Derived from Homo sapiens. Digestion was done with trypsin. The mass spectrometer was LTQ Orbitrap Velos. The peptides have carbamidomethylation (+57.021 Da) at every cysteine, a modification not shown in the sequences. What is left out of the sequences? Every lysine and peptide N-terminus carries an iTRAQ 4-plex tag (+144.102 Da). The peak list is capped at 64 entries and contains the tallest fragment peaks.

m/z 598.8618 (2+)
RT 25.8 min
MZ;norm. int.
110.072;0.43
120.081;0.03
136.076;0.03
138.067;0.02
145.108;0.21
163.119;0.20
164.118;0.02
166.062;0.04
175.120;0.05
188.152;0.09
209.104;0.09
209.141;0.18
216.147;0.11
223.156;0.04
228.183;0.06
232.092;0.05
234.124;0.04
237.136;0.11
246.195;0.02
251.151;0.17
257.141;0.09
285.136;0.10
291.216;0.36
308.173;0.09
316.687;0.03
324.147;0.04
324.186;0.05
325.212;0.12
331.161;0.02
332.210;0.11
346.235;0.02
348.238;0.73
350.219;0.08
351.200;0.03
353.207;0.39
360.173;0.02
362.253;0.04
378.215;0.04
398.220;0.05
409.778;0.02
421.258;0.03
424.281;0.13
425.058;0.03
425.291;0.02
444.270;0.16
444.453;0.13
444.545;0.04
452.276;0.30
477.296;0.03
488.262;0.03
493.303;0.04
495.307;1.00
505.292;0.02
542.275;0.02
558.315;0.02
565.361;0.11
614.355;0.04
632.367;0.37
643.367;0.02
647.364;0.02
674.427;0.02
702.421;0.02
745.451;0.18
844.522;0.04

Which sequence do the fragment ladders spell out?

The 2+ precursor ion, m/z 598.8618, has neutral mass 1195.709 Da.

y ladder, starting at 19.018 for water plus a proton, read from the C-terminus:
y1 291.216: +272.198 = K(+144.10)
y2 348.238: +57.022 = G
y3 495.307: +147.069 = F
y4 632.367: +137.060 = H
y5 745.451: +113.084 = L/I
y6 844.522: +99.071 = V
Subtracting the last y ion from MH+: 352.19 = possibly A + H, after taking off the terminal +144.10 (order not shown)

Take a proton (1.007) as the start and read the b series from the N-terminus:
b1 216.147: +215.140 = A with the terminal +144.10
b2 353.207: +137.060 = H
b3 452.276: +99.069 = V
b4 565.361: +113.085 = L/I
b5 702.421: +137.060 = H
Mass difference, last b ion to MH+ minus H2O: 476.28 = residues left unassigned

The matched peptide reads AHVLHFGK and has a calculated mass of 1195.707 Da. The masses do not tell L from I, so that choice is not read from the ladders.

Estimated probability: 0.99
What each peak is:
291.22	y1 +K
348.24	y2 +G
495.31	y3 +F
632.37	y4 +H
316.69	y4++
745.45	y5 +L
844.52	y6 +V
216.15	b1 +A
353.21	b2 +H
452.28	b3 +V
565.36	b4 +L
702.42	b5 +H
477.30	y3-H2O
614.36	y4-H2O
308.17	y4-NH3++
188.15	a1
325.21	a2
424.28	a3
674.43	a5
209.14	HV-CO internal
223.16	LH-CO internal
237.14	HV internal
251.15	LH internal
257.14	HF-CO internal
285.14	HF internal
350.22	HVL internal
398.22	LHF internal
110.07	H immonium
120.08	F immonium
145.11	tag ion
425.29	a3 M+1